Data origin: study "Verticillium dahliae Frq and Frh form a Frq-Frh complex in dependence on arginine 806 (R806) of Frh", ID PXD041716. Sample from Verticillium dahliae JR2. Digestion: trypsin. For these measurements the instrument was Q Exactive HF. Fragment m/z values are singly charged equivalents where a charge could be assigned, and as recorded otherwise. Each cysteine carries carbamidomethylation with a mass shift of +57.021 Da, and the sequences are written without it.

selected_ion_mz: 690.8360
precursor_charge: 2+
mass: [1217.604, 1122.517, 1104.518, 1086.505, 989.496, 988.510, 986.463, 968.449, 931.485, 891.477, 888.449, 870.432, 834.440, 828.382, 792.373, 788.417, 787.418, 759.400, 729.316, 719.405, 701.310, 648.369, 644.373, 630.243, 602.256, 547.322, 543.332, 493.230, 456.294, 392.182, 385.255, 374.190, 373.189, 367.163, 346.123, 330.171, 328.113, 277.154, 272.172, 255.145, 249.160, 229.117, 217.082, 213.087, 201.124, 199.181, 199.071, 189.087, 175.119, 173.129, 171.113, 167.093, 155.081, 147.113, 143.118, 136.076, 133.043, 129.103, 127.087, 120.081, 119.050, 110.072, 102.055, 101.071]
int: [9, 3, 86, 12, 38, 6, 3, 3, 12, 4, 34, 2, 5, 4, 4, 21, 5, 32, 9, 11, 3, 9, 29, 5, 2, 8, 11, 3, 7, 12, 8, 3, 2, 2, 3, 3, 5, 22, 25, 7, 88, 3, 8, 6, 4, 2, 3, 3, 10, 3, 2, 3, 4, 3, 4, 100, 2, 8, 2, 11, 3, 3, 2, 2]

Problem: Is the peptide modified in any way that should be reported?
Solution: No, there is none to report.

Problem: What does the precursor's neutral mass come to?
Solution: 1379.657 Da [(m/z − 1.00728) × 2].

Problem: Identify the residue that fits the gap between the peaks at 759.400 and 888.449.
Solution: The gap amounts to 129.049; the matching residue is glutamate (E) at residue mass 129.043.

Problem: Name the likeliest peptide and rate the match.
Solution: YLDTEDTSALPR
Probability correct: 99%

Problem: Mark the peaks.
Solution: 102.055 -> immonium E | 136.076 -> immonium Y | 175.119 -> y1 | 189.087 -> TS internal | 199.071 -> DT-H2O internal | 201.124 -> LD-CO internal | 217.082 -> DT internal | 229.117 -> LD internal | 249.160 -> a2 | 255.145 -> y2-NH3 | 272.172 -> y2 | 277.154 -> b2 | 328.113 -> DTE-H2O internal | 346.123 -> DTE internal | 385.255 -> y3 | 392.182 -> b3 | 456.294 -> y4 | 493.230 -> b4 | 644.373 -> y6 | 759.400 -> y7 | 870.432 -> y8-H2O | 888.449 -> y8 | 989.496 -> y9 | 1086.505 -> y10-H2O | 1104.518 -> y10 | 1217.604 -> y11

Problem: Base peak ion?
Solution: At m/z 136.076 the ion is immonium Y, which denotes the immonium ion of tyrosine.

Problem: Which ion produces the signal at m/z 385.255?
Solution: That peak, m/z 385.255, is y3: the last 3 residues (LPR), charge 1+.

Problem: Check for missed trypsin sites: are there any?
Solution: Count: 0.